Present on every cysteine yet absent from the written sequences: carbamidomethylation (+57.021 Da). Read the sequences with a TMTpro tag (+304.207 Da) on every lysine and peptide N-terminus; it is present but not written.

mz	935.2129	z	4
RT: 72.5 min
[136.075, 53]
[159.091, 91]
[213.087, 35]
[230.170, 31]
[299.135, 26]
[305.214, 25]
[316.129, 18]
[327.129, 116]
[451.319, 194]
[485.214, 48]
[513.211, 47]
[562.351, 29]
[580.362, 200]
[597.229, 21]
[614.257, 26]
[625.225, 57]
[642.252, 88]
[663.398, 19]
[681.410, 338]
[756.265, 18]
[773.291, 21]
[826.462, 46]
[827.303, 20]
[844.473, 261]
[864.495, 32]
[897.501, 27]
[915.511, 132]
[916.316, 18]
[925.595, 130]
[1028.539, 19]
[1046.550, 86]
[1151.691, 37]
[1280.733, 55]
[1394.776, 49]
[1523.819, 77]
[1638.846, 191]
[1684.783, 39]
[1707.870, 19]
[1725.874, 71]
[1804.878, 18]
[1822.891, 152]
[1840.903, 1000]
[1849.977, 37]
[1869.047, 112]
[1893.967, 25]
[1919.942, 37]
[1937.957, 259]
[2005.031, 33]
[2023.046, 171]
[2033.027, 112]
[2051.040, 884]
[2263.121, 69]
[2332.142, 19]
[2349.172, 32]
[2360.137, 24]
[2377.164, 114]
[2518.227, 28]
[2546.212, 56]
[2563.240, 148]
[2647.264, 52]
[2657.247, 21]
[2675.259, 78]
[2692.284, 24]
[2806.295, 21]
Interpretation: STKPEENEDSDPLPDNWEMAYTEK [99%]
Modified residues: only the fixed ones; Bond coverage: 19 of 23; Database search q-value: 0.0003; Organism: Rattus norvegicus
Fragment matches: 136.075: imm Y, 159.091: imm W, 213.087: internal DP, 305.214: cleaved tag, 316.129: internal WE, 327.129: internal PDN, 451.319: y1, 513.211: internal PDNW, 562.351: y2-H2O, 580.362: y2, 642.252: internal PDNWE, 663.398: y3-H2O, 681.410: y3, 773.291: internal PDNWEM, 826.462: y4-H2O, 844.473: y4, 897.501: y5-H2O, 915.511: y5, 925.595: b3, 1028.539: y6-H2O, 1046.550: y6, 1151.691: b5, 1280.733: b6, 1394.776: b7, 1523.819: b8, 1638.846: b9, 1707.870: b10-H2O, 1725.874: b10, 1822.891: b11-H2O, 1840.903: b11, 1919.942: b12-H2O, 1937.957: b12, 2023.046: a13, 2033.027: b13-H2O, 2051.040: b13, 2263.121: b15, 2349.172: a16, 2360.137: b16-NH3, 2377.164: b16, 2546.212: b17-NH3, 2563.240: b17, 2675.259: b18-NH3, 2692.284: b18, 2806.295: b19-NH3

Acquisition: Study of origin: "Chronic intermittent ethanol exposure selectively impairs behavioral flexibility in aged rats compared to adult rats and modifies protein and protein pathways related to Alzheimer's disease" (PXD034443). Derived from Rattus norvegicus. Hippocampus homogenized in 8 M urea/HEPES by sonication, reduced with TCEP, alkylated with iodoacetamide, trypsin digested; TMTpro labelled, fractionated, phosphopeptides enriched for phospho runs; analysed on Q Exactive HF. Recorded for this sample: material: hippocampus; time: young adult (8 weeks old at start); tmt mix: ethanol gavage and water gavage rats; fraction: 15. Proteins were proteolysed with trypsin. The data come from Q Exactive HF.